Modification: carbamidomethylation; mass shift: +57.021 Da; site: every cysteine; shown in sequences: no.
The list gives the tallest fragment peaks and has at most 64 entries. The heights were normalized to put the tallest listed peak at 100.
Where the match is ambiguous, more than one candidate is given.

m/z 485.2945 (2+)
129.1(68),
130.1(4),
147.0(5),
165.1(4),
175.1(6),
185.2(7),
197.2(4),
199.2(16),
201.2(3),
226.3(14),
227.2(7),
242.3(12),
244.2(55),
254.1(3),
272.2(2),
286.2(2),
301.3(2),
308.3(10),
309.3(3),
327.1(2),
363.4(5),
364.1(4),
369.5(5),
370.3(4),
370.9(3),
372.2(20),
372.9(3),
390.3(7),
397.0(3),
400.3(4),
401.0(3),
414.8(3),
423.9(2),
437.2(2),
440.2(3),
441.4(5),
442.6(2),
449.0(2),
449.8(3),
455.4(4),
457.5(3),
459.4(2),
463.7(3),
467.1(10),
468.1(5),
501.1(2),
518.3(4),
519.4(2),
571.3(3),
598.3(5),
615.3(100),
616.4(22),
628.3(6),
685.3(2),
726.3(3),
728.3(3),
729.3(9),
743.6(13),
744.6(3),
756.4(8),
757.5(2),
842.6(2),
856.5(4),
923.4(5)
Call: QRALKEPK
Reliability: fair, 75%
Also possible: ANVGAGKKPK (speculative, 10%); none of these (speculative, 15%)
Different peptides fit this precursor.
Matched peaks for the first candidate: 129.1 = y1-H2O+; 147.0 = y1+; 226.3 = y2-H2O+ or b4-H2O++; 242.3 = y4-H2O++; 244.2 = y2+; 726.3 = b6+

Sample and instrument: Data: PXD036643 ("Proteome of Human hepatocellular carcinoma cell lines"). The analysed material came from Homo sapiens. Sample details: run type: fraction series; strain: HCCLM3; material: cultured cells; health: hepatocellular carcinoma; medium: DMEM with 10% fetal bovine serum; extract: whole-cell lysate tryptic peptides, high-pH reversed-phase fractionated; fraction: 5. Cleaved with trypsin. The fragmentation method was HCD, and the measurements were made on Q Exactive HF. Low-resolution MS/MS; allow 0.5 m/z on fragment masses.